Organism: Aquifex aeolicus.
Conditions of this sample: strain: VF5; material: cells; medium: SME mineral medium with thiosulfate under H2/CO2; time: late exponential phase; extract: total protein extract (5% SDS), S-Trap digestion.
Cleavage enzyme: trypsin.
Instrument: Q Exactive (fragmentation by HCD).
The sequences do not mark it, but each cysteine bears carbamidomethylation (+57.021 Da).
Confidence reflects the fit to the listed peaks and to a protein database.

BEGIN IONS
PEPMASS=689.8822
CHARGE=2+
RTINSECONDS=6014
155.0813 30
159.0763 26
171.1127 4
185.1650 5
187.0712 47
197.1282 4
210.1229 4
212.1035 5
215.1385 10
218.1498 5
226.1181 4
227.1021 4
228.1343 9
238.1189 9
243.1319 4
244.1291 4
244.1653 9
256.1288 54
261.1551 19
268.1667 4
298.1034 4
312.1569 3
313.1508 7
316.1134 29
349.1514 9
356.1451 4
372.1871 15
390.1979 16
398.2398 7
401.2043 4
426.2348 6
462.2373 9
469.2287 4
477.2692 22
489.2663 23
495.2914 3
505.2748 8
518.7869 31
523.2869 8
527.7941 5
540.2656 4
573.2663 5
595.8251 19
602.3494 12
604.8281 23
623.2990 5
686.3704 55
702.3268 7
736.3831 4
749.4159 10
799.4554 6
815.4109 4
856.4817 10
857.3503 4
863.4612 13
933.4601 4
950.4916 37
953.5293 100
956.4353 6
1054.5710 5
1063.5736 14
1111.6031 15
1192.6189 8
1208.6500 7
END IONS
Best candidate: GIPGTPGIPEEIAK (near certain, 99%)
Elemental formula: C62H103N15O20; Protein: Glutamate-1-semialdehyde 2,1-aminomutase (hemL, O66998); Protein positions: 160-173; Precursor neutral mass: 1377.750 Da; Residues the ladder does not order: G1-I2, P9-I12, A13-K14
Annotation: b(2) at 171.1127, y(2) at 218.1498, internal PGT-18 at 238.1189, internal PGT at 256.1288, b(3) at 268.1667, internal GTPG at 313.1508, internal PEE at 356.1451, a(5) at 398.2398, b(5) at 426.2348, internal IPEE at 469.2287, y(9)^2 at 477.2692, a(6) at 495.2914, b(6)-18 at 505.2748, y(10)-18^2 at 518.7869, b(6) at 523.2869, y(10)^2 at 527.7941, internal PEEIA at 540.2656, y(12)-18^2 at 595.8251, y(12)^2 at 604.8281, internal PGIPEE at 623.2990, y(6) at 686.3704, y(7) at 799.4554, y(8) at 856.4817, y(9) at 953.5293, y(10) at 1054.5710, y(11) at 1111.6031, y(12) at 1208.6500